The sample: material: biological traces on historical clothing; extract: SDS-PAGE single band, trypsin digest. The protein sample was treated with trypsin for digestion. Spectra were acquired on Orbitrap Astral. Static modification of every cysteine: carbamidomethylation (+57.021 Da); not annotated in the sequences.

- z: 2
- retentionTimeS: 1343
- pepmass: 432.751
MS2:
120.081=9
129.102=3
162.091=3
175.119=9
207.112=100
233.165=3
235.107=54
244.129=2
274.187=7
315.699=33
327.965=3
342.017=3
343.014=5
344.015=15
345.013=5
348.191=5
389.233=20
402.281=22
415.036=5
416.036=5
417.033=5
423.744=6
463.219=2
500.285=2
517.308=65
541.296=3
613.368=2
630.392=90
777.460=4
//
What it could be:
1) SFIDKVR (prob. 98%)
Modified residues: none
Calculated monoisotopic mass: 863.4865 Da
Neutral mass: 863.487 Da
Peak identities: 120.081 = imm(F) | 175.119 = y_1 | 207.112 = a_2 | 235.107 = b_2 | 244.129 = int(DK) | 274.187 = y_2 | 315.699 = y_5++ | 348.191 = b_3 | 389.233 = y_6++ | 402.281 = y_3 | 423.744 = prec-H2O++ | 463.219 = b_4 | 500.285 = y_4-NH3 | 517.308 = y_4 | 613.368 = y_5-NH3 | 630.392 = y_5 | 777.460 = y_6